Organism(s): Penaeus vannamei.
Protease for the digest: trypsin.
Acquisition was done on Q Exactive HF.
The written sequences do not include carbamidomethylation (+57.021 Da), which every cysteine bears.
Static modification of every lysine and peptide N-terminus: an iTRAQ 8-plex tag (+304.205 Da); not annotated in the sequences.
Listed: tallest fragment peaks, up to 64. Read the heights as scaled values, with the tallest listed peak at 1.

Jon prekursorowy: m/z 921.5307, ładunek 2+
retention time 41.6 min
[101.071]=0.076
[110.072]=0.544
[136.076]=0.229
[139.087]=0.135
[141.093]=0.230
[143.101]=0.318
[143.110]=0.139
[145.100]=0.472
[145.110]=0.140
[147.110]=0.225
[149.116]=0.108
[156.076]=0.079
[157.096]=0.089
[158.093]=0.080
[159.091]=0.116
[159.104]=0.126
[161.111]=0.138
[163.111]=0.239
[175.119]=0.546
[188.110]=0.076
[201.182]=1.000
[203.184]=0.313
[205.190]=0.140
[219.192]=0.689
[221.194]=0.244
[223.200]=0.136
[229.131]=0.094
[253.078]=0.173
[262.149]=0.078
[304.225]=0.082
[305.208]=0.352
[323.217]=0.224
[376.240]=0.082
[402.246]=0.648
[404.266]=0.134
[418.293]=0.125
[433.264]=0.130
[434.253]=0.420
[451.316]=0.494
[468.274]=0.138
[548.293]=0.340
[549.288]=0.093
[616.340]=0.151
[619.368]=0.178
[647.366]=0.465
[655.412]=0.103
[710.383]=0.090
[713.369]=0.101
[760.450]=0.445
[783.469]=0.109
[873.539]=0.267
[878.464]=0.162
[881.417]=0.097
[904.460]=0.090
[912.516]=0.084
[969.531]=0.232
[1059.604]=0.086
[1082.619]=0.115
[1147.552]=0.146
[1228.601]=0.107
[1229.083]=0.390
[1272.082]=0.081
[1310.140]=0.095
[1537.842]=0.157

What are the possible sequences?
1) ENVLIGEGAGFK: 99%

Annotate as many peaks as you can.
451.316 (y1); 655.412 (y3); 783.469 (y5); 912.516 (y6); 969.531 (y7); 1082.619 (y8); 434.253 (b1); 548.293 (b2); 647.366 (b3); 760.450 (b4); 873.539 (b5); 1059.604 (b7); 619.368 (a3)

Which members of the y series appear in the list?
y1, y3, y5, y6, y7 and y8.